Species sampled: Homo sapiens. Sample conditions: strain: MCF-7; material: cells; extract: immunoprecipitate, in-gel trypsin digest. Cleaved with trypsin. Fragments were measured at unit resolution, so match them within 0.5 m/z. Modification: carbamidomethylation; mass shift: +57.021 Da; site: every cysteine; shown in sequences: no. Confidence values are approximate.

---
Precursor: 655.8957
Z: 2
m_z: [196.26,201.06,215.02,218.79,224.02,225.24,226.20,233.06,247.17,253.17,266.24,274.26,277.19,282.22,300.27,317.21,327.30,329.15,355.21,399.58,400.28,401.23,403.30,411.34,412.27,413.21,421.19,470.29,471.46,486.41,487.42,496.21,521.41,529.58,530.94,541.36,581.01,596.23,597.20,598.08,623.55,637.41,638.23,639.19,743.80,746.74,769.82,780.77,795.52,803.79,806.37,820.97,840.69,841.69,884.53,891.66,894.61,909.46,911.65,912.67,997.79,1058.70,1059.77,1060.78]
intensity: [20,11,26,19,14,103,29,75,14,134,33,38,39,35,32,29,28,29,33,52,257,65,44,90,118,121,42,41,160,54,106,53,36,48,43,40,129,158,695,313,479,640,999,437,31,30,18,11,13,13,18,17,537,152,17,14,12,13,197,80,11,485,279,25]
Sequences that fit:
* (+26.02)-LLFAPNLLLDR (prob. 70%)
Measured neutral mass: 1309.777 Da
Matched peaks: y3 +LDR (403.30) | y7 (840.69) | y8 +A (911.65) | y9 +F (1058.70) | b2 +(+26.02)-LL (253.17) | b3 +F (400.28) | b4 +A (471.46) | b7 +PNL (795.52) | a2 (225.24) | b3 13C (401.23) | y7 13C (841.69) | y8 13C (912.67) | y9 13C (1059.77)